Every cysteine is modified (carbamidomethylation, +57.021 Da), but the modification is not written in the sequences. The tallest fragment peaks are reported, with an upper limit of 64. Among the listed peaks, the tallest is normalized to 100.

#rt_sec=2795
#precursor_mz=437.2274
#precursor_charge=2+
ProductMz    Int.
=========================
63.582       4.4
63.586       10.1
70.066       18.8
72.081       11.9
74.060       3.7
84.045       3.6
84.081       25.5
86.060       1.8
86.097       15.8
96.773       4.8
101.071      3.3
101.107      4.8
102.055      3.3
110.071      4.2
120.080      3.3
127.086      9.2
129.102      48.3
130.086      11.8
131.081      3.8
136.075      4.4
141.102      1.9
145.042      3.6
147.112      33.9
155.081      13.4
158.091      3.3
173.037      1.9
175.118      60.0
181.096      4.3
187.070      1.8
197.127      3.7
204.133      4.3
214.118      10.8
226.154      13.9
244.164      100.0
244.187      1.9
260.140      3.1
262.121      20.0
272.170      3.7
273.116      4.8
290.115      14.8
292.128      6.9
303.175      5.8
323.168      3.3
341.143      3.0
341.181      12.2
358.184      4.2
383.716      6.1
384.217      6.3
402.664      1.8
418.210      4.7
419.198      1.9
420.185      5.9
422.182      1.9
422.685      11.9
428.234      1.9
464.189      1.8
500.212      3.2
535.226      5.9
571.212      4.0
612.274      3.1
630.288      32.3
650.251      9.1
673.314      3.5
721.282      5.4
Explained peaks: nothing assigned
Proposed sequence: no peptide assigned
Precursor neutral mass: 872.440 Da

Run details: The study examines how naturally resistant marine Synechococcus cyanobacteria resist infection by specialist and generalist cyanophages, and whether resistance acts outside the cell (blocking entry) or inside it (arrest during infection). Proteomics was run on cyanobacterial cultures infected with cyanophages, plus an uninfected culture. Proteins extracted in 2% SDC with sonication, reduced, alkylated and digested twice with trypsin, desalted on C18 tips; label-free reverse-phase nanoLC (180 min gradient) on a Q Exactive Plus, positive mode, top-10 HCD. The sample: organism: Synechococcus; treatment: cyanophage infection. Protease used: trypsin. Ion dissociation was performed by HCD.